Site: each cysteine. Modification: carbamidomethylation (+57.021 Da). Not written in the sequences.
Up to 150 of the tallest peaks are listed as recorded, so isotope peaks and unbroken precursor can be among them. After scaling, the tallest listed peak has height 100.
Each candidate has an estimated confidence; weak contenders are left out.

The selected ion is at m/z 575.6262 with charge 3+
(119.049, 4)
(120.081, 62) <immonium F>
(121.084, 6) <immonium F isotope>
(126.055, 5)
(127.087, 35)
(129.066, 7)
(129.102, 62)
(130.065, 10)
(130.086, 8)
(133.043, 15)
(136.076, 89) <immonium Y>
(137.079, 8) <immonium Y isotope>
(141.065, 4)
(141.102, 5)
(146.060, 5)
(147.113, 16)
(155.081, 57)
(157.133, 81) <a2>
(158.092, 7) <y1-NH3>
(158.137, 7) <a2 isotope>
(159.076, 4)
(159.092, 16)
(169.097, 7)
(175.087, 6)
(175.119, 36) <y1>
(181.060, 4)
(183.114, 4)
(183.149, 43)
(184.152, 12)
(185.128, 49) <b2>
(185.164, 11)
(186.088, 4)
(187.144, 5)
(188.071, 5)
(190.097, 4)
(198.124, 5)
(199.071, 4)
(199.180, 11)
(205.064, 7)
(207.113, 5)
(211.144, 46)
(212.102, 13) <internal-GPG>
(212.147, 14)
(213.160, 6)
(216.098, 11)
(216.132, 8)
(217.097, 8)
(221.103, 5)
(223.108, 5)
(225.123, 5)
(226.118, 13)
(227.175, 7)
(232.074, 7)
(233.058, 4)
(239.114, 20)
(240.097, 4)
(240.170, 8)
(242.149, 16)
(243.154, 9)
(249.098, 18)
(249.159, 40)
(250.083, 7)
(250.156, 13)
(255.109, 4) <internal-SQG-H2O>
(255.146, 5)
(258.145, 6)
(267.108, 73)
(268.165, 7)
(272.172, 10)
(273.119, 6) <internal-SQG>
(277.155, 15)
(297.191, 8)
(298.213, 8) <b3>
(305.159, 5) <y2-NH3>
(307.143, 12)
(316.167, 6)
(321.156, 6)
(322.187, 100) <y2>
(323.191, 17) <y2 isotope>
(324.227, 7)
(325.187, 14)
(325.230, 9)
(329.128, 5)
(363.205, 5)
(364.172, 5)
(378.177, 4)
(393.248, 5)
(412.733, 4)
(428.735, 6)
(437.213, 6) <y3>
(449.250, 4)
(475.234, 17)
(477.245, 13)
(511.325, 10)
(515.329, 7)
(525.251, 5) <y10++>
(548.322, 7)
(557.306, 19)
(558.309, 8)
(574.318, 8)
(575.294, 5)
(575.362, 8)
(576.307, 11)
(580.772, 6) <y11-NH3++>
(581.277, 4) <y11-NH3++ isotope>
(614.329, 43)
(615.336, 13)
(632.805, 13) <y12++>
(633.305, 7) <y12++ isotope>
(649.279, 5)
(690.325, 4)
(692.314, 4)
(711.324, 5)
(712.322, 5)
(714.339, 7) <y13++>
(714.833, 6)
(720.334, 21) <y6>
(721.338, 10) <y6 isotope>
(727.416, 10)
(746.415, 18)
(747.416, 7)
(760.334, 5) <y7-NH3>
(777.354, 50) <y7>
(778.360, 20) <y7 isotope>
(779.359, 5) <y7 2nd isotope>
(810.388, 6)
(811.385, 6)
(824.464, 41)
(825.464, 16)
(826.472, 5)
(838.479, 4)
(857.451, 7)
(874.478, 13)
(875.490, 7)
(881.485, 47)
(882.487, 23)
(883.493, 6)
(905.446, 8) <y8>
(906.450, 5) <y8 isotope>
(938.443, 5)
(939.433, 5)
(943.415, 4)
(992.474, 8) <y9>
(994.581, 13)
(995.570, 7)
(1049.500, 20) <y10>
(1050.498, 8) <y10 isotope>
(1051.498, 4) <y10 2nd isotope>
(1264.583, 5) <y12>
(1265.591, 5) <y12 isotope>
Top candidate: ALLYSQGSKGPGEDFR [0.99]
Mods: none; Formula: C76H117N21O25; Calculated monoisotopic mass: 1723.8529 Da; Share of listed intensity explained: 35%; Backbone bonds with an ion: 11 of 15; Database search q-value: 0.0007; Protein: Prostaglandin-H2 D-isomerase (PTGDS, P41222); Residues: 129-144; Taxon: Homo sapiens; Precursor neutral mass: 1723.857 Da; Cleavage: one end was not made by the enzyme

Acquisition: In terms of species, the sample is from Homo sapiens. Peptides were generated by digestion with trypsin. Recorded with HCD fragmentation (instrument: Q Exactive).